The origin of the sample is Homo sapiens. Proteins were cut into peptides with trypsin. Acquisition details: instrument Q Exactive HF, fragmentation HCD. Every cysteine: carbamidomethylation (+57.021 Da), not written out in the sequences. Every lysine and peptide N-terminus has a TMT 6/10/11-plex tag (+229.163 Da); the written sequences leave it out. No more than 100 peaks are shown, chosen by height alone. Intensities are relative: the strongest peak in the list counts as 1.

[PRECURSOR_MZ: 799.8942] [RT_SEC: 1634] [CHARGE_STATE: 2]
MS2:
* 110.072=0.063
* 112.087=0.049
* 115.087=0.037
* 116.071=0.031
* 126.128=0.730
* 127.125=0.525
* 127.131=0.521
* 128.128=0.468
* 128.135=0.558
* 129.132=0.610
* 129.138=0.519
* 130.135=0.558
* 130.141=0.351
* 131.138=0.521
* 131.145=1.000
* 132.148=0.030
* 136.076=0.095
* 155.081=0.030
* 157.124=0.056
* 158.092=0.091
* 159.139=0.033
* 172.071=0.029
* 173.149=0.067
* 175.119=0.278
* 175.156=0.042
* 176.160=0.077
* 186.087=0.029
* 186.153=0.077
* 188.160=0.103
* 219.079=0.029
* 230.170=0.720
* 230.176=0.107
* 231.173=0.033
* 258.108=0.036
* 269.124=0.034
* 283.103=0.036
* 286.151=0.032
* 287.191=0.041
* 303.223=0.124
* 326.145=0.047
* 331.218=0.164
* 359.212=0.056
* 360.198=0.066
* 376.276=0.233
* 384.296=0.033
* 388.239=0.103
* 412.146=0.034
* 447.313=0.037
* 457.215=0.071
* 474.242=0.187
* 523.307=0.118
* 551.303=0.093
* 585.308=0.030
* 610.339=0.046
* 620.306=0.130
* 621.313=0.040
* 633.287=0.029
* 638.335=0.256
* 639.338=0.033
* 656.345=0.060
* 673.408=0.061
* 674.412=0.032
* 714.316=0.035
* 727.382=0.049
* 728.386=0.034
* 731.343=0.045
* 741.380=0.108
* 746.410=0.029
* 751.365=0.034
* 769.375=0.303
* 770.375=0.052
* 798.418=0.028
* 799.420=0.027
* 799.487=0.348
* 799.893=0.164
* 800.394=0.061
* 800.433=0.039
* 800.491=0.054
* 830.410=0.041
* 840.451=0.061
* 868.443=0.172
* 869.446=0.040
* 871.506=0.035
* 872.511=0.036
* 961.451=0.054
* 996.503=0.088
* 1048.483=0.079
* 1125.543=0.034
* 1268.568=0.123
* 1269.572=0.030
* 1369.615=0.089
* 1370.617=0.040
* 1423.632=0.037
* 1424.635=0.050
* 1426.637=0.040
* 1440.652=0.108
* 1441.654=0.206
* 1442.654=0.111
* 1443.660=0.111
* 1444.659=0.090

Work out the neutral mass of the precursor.
That works out to 1597.774 Da: (m/z − 1.00728) × 2.

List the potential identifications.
{"TGYSMVQENGQR": "99%"}

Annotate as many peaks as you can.
175.119 is y1, 360.198 is y3, 474.242 is y4, 731.343 is y6, 830.410 is y7, 961.451 is y8, 1048.483 is y9, 1268.568 is y11, 331.218 is b1, 388.239 is b2, 551.303 is b3, 638.335 is b4, 769.375 is b5, 868.443 is b6, 996.503 is b7, 1125.543 is b8, 158.092 is y1-NH3, 286.151 is y2-NH3, 457.215 is y4-NH3, 714.316 is y6-NH3, 751.365 is b5-H2O, 303.223 is a1, 523.307 is a3, 610.339 is a4, 741.380 is a5, 840.451 is a6, 799.893 is precursor^2, 172.071 is internal-NG, 186.087 is internal-GQ, 219.079 is internal-SM, 258.108 is internal-QE, 112.087 is immonium R-NH3, 136.076 is immonium Y, 230.170 is tag ion, 126.128 is tag reporter, 127.125 is tag reporter, 127.131 is tag reporter, 128.128 is tag reporter, 128.135 is tag reporter, 129.132 is tag reporter, 129.138 is tag reporter, 130.135 is tag reporter, 130.141 is tag reporter, 131.138 is tag reporter, 131.145 is tag reporter, 132.148 is tag reporter iso1, 231.173 is tag ion iso1, 639.338 is b4 iso1, 770.375 is b5 iso1, 800.394 is precursor^2 iso1, 869.446 is b6 iso1, 1269.572 is y11 iso1
Likely interfering peptide: EPEAAAPAPGTGGDSVCGETHR [z=3] - 585.308 is b3, 656.345 is b4, 727.382 is b5, 798.418 is b6